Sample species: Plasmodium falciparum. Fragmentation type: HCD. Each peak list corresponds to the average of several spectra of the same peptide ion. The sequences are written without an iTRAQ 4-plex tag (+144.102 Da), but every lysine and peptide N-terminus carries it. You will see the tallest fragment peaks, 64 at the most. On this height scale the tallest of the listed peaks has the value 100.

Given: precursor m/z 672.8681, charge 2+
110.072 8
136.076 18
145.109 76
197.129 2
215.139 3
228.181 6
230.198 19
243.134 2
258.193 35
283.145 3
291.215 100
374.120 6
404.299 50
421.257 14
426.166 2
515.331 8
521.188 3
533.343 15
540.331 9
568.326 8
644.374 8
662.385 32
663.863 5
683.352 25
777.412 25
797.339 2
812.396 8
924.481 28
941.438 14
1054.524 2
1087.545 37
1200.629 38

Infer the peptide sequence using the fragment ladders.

Precursor: m/z 672.8681; charge: 2+; neutral mass: 1343.722 Da.

y series (read from the C-terminus; start 19.018, water plus a proton):
y1 291.215: +272.197 = K(+144.10)
y2 404.299: +113.084 = L/I
y3 533.343: +129.044 = E
y4 662.385: +129.042 = E
y5 777.412: +115.027 = D
y6 924.481: +147.069 = F
y7 1087.545: +163.064 = Y
Delta (MH+ - last y): 257.18 = L/I with the terminal +144.10

b series | from N-terminus | start H+ (1.007):
b1 258.193: +257.186 = L/I with the terminal +144.10
b2 421.257: +163.064 = Y
b3 568.326: +147.069 = F
b4 683.352: +115.026 = D
b5 812.396: +129.044 = E
b6 941.438: +129.042 = E
b7 1054.524: +113.086 = L/I
Last b ion to MH+ minus water: 272.19 = K(+144.10)

The match is the peptide LYFDEEIK. Its calculated mass is 1343.722 Da. The masses do not tell L from I, so that choice is not read from the ladders.

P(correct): 99%
Annotated peaks: imm(Y) = 136.076, intact tag = 145.109, int. EI-CO = 215.139, a1 = 230.198, int. EI = 243.134, b1 = 258.193, y1 = 291.215, int. DEE = 374.120, y2 = 404.299, b2 = 421.257, int. YFD = 426.166, y3-H2O = 515.331, int. FDEE = 521.188, y3 = 533.343, a3 = 540.331, b3 = 568.326, y4-H2O = 644.374, y4 = 662.385, precursor-H2O++ = 663.863, b4 = 683.352, y5 = 777.412, b5 = 812.396, y6 = 924.481, b6 = 941.438, b7 = 1054.524, y7 = 1087.545